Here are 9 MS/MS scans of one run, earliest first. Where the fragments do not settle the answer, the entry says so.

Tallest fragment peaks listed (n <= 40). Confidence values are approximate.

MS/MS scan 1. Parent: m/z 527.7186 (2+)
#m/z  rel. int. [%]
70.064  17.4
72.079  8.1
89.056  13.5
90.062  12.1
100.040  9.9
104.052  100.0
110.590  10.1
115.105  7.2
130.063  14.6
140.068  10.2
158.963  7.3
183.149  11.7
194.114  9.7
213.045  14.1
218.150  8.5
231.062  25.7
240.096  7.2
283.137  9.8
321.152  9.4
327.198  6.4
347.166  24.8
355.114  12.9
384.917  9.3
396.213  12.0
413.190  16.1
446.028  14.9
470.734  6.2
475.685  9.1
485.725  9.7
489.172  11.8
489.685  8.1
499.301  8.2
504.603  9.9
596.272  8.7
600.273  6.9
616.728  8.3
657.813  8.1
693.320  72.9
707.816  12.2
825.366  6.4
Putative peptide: DDMPEEYR (probable, 90%)
Elemental formula: C43H63N11O18S
Monoisotopic mass: 1053.4073 Da
Share of listed intensity explained: 44%
Bond coverage: 3 of 7
Neutral mass: 1053.423 Da
Order not fixed by the main ion series: E5-R8
Fragment assignments: 70.064: Imm-P, 104.052: Imm-M, 231.062: b2, 321.152: y2-NH3, 347.166: y5 2+, 596.272: y4, 693.320: y5

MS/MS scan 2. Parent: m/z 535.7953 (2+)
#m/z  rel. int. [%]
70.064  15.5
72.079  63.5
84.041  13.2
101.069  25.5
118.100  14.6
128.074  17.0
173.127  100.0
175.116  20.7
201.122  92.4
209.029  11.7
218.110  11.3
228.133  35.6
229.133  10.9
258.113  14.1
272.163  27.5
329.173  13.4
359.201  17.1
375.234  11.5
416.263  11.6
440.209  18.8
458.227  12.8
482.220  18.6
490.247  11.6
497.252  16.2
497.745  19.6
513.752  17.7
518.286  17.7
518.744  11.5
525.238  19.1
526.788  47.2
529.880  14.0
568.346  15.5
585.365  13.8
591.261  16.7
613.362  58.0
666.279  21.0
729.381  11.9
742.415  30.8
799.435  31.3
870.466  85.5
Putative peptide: TVAGEPVLER (confident, 99%)
Elemental formula: C46H79N13O16
Monoisotopic mass: 1069.5768 Da
Share of listed intensity explained: 62%
Bond coverage: 5 of 9
Neutral mass: 1069.576 Da
Order not fixed by the main ion series: T1-V2, P6-E9
Fragment assignments: 70.064: Imm-P, 72.079: Imm-V, 173.127: a2, 175.116: y1, 201.122: b2, 228.133: internal VAG, 272.163: b3, 440.209: b5-H2O, 458.227: b5, 526.788: parent-H2O 2+, 613.362: y5, 742.415: y6, 799.435: y7, 870.466: y8

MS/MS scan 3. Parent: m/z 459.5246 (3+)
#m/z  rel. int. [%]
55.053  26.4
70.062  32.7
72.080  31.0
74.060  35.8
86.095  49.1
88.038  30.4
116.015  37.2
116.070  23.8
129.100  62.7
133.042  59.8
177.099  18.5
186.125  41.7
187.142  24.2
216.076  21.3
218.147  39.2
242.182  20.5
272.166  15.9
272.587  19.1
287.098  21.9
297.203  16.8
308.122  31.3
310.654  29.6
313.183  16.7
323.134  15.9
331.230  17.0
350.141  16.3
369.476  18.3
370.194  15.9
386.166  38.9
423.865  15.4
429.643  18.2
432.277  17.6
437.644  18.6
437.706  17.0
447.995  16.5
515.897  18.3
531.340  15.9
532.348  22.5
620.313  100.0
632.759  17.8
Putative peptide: YC(+57.02)MAAC(+57.02)PYNAR (possible, 60%); alternatively something unlisted (possible, 40%)
Neutral mass: 1375.552 Da
Fragment assignments: 70.062: Imm-P, 133.042: Imm-C(cam), 620.313: y5

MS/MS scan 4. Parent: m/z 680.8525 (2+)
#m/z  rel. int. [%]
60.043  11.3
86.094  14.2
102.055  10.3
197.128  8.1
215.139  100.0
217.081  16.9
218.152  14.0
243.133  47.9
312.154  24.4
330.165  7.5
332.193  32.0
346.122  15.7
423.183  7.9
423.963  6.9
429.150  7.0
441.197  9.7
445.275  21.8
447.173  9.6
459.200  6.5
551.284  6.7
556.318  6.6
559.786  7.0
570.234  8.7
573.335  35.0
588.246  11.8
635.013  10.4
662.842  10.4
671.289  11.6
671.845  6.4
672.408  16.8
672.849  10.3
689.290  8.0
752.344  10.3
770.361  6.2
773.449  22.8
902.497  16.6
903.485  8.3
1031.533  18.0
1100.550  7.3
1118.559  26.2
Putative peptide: EISEETVQINAK (confident, 99%)
Elemental formula: C57H97N15O23
Monoisotopic mass: 1359.6882 Da
Share of listed intensity explained: 87%
Bond coverage: 9 of 11
Neutral mass: 1359.690 Da
Order not fixed by the main ion series: E1-I2, A11-K12
Fragment assignments: 60.043: Imm-S, 86.094: Imm-L/I, 102.055: a1, 215.139: a2, 217.081: internal SE, 218.152: y2, 243.133: b2, 312.154: b3-H2O, 330.165: b3, 332.193: y3, 346.122: internal SEE, 441.197: b4-H2O, 445.275: y4, 447.173: internal SEET, 459.200: b4, 551.284: y10-NH3 2+, 556.318: y5-NH3, 559.786: y10 2+, 570.234: b5-H2O, 573.335: y5, 588.246: b5, 671.289: b6-H2O, 671.845: parent-H2O 2+, 672.408: y6, 689.290: b6, 770.361: b7-H2O, 773.449: y7, 902.497: y8, 1031.533: y9, 1100.550: y10-H2O, 1118.559: y10

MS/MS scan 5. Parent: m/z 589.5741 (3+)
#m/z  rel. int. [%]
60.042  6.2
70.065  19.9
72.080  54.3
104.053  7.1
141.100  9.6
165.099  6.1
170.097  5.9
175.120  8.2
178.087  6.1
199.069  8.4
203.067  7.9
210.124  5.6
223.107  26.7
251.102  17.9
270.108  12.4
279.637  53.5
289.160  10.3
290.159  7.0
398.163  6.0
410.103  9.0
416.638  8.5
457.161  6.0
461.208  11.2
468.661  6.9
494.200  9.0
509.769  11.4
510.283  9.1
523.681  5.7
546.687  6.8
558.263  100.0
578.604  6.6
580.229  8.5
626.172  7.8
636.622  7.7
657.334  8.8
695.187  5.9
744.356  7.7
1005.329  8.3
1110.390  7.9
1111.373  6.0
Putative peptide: SYFEM(+15.99)M(+15.99)DSSVPGDNR (confident, 99%)
Elemental formula: C72H107N19O29S2
Monoisotopic mass: 1765.6924 Da
Share of listed intensity explained: 69%
Bond coverage: 7 of 14
Neutral mass: 1765.700 Da
Order not fixed by the main ion series: S1-Y2, F3-S8, G12-D13
Fragment assignments: 70.065: Imm-P, 72.080: Imm-V, 104.053: Imm-M, 175.120: y1, 203.067: internal DS, 223.107: a2, 251.102: b2, 270.108: internal PGD, 279.637: y5 2+, 289.160: y2, 410.103: internal M(+15.99)M(+15.99)D, 461.208: y4, 558.263: y5, 657.334: y6, 744.356: y7, 1005.329: b8-H2O, 1110.390: b9

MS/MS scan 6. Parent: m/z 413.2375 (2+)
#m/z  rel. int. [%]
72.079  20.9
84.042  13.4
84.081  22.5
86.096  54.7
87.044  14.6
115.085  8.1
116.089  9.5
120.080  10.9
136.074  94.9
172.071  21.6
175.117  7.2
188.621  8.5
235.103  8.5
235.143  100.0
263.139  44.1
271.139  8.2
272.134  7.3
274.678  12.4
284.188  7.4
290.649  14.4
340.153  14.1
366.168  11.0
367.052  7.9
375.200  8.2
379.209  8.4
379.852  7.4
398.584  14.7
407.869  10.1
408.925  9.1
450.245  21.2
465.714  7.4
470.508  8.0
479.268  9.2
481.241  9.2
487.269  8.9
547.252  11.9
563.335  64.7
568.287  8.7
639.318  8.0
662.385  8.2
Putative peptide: YVLAFGR (confident, 99%)
Elemental formula: C40H60N10O9
Monoisotopic mass: 824.4545 Da
Share of listed intensity explained: 58%
Bond coverage: 5 of 6
Neutral mass: 824.460 Da
Order not fixed by the main ion series: F5-G6
Fragment assignments: 72.079: Imm-V, 86.096: Imm-L/I, 120.080: Imm-F, 136.074: Imm-Y, 175.117: y1, 235.143: a2, 263.139: b2, 379.209: y3, 450.245: y4, 563.335: y5, 662.385: y6

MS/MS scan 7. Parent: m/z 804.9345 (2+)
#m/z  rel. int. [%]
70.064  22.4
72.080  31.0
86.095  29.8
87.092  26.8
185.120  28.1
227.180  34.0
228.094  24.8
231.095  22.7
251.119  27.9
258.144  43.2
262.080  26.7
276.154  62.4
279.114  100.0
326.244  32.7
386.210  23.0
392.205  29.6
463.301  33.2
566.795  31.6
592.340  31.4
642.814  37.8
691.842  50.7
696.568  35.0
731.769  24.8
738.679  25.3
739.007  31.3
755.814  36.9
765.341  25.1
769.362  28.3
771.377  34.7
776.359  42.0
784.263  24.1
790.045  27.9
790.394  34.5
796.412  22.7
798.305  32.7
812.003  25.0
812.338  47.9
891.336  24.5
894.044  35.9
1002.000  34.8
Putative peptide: LLVHEDVADELVEK (probable, 90%)
Elemental formula: C71H117N17O25
Monoisotopic mass: 1607.8407 Da
Share of listed intensity explained: 25%
Bond coverage: 5 of 13
Neutral mass: 1607.854 Da
Order not fixed by the main ion series: D6-V12, E13-K14
Fragment assignments: 72.080: Imm-V, 86.095: Imm-L/I, 258.144: y2-H2O, 276.154: y2, 326.244: b3, 463.301: b4, 592.340: b5, 691.842: y12 2+, 796.412: parent-NH3 2+

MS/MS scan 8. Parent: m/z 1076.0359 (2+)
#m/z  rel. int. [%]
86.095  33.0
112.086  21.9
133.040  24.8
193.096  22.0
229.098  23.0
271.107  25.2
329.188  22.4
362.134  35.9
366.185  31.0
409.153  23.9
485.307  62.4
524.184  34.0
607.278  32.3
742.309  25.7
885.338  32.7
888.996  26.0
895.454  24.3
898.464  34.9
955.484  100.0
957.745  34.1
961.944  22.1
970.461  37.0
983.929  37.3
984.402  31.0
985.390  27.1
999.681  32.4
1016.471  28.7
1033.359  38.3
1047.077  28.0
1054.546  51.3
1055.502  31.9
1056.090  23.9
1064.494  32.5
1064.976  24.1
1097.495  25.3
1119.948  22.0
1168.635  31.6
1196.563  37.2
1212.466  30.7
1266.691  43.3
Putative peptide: DVM(+15.99)FNDFVIVGPSNDPAGIK (probable, 90%)
Elemental formula: C96H147N23O31S
Monoisotopic mass: 2150.0354 Da
Share of listed intensity explained: 41%
Bond coverage: 7 of 19
Neutral mass: 2150.057 Da
Order not fixed by the main ion series: D1-M3, F4-F7, P12-D15, P16-K20
Fragment assignments: 86.095: Imm-L/I, 362.134: b3, 409.153: internal M(+15.99)FN, 485.307: y5, 885.338: b7, 895.454: y17 2+, 898.464: y9, 955.484: y10, 984.402: b8, 1054.546: y11, 1097.495: b9, 1196.563: b10, 1266.691: y13

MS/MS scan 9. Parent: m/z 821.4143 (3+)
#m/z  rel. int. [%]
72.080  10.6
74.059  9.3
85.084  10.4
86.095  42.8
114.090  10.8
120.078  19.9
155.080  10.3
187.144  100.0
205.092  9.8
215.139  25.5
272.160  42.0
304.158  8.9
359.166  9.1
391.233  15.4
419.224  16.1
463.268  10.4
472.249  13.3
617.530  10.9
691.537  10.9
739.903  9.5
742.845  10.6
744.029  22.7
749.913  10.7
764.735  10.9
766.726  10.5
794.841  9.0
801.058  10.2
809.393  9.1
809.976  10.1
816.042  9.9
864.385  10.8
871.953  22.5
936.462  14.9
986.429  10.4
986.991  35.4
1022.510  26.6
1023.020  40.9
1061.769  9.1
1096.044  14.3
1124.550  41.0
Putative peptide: TLGFATEGDIDEVAERLVELER (probable, 90%)
Elemental formula: C106H172N28O39
Monoisotopic mass: 2461.2336 Da
Share of listed intensity explained: 68%
Bond coverage: 7 of 21
Neutral mass: 2461.221 Da
Order not fixed by the main ion series: T1-L2, G8-L20, E21-R22
Fragment assignments: 72.080: Imm-V, 74.059: a1, 86.095: Imm-L/I, 120.078: Imm-F, 187.144: a2, 215.139: b2, 272.160: b3, 304.158: y2, 391.233: a4, 419.224: b4, 472.249: b5-H2O, 871.953: y15 2+, 936.462: y16 2+, 986.991: y17 2+, 1022.510: y18 2+, 1023.020: y18 2+ M+1, 1096.044: y19 2+, 1124.550: y20 2+

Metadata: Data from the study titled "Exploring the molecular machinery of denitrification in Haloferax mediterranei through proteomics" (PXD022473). The sample material stems from Haloferax mediterranei ATCC 33500. The sample: strain: R-4 (ATCC 33500); material: membrane fraction (detergent micelles); genotype: wild type; treatment: anaerobic with 50 mM nitrate (denitrifying); time: 6 days anaerobic incubation; medium: 20% salt water with 0.5% yeast extract; extract: Triton X-100 solubilised membrane proteins; method: reversed-phase peptide LC, positive ESI QTOF, Auto MS/MS. The proteins had been digested by trypsin. Method used for fragmentation: CID.